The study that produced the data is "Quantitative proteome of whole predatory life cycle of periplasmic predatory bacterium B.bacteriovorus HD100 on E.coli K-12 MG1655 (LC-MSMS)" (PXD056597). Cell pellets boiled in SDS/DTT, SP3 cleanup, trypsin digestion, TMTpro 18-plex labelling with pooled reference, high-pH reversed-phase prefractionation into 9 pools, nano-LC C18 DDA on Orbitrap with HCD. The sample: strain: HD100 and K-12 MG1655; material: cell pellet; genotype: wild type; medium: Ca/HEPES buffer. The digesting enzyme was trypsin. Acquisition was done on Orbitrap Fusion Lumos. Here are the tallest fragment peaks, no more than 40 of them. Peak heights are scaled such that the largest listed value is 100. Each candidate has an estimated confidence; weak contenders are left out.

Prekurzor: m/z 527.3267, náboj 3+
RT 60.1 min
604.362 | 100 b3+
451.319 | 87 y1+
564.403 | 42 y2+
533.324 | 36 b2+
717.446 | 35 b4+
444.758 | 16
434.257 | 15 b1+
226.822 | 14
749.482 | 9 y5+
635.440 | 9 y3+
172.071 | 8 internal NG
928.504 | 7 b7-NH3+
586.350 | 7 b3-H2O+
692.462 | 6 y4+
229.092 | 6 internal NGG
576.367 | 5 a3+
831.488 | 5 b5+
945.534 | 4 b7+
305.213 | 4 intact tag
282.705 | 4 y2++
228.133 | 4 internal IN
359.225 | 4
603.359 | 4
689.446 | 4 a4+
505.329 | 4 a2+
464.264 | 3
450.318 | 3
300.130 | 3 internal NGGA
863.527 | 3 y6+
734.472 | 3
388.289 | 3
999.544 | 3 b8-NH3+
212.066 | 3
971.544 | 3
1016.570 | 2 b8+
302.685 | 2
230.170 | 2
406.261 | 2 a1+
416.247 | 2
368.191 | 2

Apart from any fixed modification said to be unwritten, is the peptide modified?
Yes. To be listed: a TMTpro tag on the N-terminus and a TMTpro tag on K10.

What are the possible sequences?
[TMTpro]-EVAINGGALK[TMTpro], 99%

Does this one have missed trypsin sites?
None were missed.

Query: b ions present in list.
b1, b2, b3, b4, b5, b7 and b8.

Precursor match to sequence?
The error is -0.5 ppm relative to the theoretical m/z of 527.3270.